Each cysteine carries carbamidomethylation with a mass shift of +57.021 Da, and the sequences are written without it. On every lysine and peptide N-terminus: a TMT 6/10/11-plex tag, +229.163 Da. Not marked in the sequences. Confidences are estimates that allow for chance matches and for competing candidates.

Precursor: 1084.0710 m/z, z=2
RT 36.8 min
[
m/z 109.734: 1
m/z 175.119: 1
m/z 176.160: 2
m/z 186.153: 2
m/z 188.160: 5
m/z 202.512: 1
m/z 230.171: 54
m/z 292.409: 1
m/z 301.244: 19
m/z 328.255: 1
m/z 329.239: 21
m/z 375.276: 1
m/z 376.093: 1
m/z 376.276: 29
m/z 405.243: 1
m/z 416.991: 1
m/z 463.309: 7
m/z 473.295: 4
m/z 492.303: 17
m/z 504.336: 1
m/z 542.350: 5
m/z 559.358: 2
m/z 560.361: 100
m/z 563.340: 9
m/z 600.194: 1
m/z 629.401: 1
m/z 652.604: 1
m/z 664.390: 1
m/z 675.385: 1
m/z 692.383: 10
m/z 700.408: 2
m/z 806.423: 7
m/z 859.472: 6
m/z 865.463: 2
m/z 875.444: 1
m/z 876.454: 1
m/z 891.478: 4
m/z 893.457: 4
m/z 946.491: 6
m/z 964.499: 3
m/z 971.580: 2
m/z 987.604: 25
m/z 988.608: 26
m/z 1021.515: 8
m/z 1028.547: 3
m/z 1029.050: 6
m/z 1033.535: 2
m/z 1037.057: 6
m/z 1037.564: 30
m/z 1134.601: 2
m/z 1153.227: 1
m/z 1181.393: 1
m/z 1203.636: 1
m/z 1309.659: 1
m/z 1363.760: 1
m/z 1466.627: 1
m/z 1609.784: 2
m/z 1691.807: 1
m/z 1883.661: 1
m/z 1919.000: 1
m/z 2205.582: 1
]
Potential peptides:
  VYAENSAGLSSPSDPSK	confident, 99%
Mods: only the fixed ones | Molecular formula: C88[13C]8H153N21[15N]2O33 | Precursor error: +3.0 ppm | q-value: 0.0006 | Protein match: Titin (Ttn, A2ASS6) | Protein positions: 29620-29636 | Measured neutral mass: 2166.127 Da | Order not shown by the fragments: P12-S13
Peak identities: 230.17 cleaved tag | 301.24 a1 | 329.24 b1 | 376.28 y1 | 463.31 y2 | 492.30 b2 | 542.35 y3-H2O | 560.36 y3 | 563.34 b3 | 664.39 a4 | 675.39 y4 | 692.38 b4 | 806.42 b5 | 859.47 y6 | 865.46 a6 | 875.44 b6-H2O | 893.46 b6 | 964.50 b7 | 1021.52 b8 | 1033.54 y8 | 1134.60 b9 | 1203.64 y10

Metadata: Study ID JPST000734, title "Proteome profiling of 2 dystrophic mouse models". organism=Mus musculus. Conditions of this sample: strain: C57BL/6 background; material: tibialis anterior muscle; health: mixed: healthy and Duchenne muscular dystrophy models; time: 80 weeks of age; multiplexed genotypes: wild type, mdx, mdx52 (3 mice each); fraction: IEF fraction 44. Cleavage enzyme: trypsin. Note that the data were acquired on Q Exactive with HCD fragmentation.